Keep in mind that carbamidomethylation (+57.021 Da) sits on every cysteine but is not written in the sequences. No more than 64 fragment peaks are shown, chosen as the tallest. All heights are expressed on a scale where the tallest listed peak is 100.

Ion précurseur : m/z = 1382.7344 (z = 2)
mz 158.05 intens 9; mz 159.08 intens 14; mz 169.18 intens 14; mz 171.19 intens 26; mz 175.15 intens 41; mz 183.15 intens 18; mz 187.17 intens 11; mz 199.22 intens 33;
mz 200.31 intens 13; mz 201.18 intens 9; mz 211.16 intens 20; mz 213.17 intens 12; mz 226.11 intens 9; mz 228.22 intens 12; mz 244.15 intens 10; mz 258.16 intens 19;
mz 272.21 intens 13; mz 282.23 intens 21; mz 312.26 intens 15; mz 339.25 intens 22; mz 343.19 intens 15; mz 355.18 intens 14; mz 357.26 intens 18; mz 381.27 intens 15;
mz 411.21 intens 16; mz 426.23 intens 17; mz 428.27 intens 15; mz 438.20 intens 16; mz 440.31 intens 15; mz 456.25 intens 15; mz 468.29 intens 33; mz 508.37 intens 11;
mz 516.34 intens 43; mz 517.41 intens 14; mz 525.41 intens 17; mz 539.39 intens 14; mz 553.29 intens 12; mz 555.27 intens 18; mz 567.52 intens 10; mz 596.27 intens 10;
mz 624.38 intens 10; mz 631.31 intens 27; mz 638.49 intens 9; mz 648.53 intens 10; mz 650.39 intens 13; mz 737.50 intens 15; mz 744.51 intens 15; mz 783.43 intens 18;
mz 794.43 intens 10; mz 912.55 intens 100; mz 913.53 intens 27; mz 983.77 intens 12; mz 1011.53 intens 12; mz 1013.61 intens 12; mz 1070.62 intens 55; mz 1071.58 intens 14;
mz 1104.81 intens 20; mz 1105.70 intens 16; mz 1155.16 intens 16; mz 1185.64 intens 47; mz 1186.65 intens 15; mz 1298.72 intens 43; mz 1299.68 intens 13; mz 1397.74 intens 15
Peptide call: VVLGSPLAGESLDEVIDGTPAIDEIVR (near certain, 99%)
PTMs: none
Theoretical neutral mass: 2763.4542 Da
Intensity explained: 56%
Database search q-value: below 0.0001
Source protein: assimilatory sulfite reductase (ferredoxin) (MSMEI_4414, I7FQ98)
Protein positions: 182-208
Taxon: Mycolicibacterium smegmatis
Measured neutral mass: 2763.454 Da
Residues whose order the peaks leave open: G4-S5, L7-A8, E10-E14, P20-A21, E24-V26
Fragment assignments: y1 at 175.15; y4 at 516.34; y5 at 631.31; y6 at 744.51; y8 at 912.55; y9 at 1013.61; y10 at 1070.62; y11 at 1185.64; y12 at 1298.72; y13 at 1397.74; y22++ at 1155.16; b2 at 199.22; b3 at 312.26; b5 at 456.25; b6 at 553.29; b8 at 737.50; b9 at 794.43; b5-H2O at 438.20; b7-H2O at 648.53; a2 at 171.19; a5 at 428.27; a6 at 525.41; a7 at 638.49; y4 isotope at 517.41; y8 isotope at 913.53; y10 isotope at 1071.58; y11 isotope at 1186.65; y12 isotope at 1299.68

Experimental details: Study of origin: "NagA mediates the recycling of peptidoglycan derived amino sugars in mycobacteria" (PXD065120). Organism(s): Mycolicibacterium smegmatis. Conditions of this sample: material: whole cells; medium: Middlebrook 7H9; time: mid-exponential phase (OD600 0.8); genotype: wild type. Protein cleavage by trypsin. MS/MS acquired on Orbitrap Fusion. The fragment scans are low resolution (about ±0.5 m/z).